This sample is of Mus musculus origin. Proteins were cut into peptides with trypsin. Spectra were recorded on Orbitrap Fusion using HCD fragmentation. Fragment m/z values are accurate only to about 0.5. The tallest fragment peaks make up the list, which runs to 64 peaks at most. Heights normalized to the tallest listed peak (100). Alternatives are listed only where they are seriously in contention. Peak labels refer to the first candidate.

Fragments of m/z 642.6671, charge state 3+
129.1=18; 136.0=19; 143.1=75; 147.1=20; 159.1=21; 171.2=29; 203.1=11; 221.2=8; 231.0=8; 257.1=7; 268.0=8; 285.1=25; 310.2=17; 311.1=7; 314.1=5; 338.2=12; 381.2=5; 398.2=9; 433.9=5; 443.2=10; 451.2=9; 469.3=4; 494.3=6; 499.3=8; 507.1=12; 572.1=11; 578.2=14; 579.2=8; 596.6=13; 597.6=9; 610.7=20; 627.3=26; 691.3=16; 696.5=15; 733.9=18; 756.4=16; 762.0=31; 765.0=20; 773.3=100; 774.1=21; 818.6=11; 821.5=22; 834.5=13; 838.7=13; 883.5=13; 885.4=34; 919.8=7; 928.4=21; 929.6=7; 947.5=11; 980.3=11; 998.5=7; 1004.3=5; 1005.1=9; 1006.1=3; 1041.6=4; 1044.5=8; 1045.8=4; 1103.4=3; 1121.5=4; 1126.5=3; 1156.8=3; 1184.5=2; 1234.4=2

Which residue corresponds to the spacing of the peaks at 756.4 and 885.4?
Spacing 129.0 -> glutamate (E), residue mass 129.0.

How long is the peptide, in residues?
16 amino acid residues.

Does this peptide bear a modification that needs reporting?
No, nothing to report.

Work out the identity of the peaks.
129.1: y1-H2O, 143.1: b2 2+, 147.1: y1, 159.1: imm. W, 285.1: b2, 398.2: b3, 443.2: y7 2+, 451.2: b4-H2O, 469.3: b4, 627.3: b6 or y5, 756.4: y6, 765.0: y13 2+, 821.5: y14 2+, 885.4: y7, 928.4: b8, 929.6: b8 iso1, 998.5: y8, 1041.6: b9, 1184.5: y9

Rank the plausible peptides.
* FHLASADWIEEPVRQK (confidence 0.99)

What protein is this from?
Large ribosomal subunit protein mL62 (Mrpl58, Q8R035), residues 103 to 118.

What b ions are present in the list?
b2, b3, b4, b8 and b9.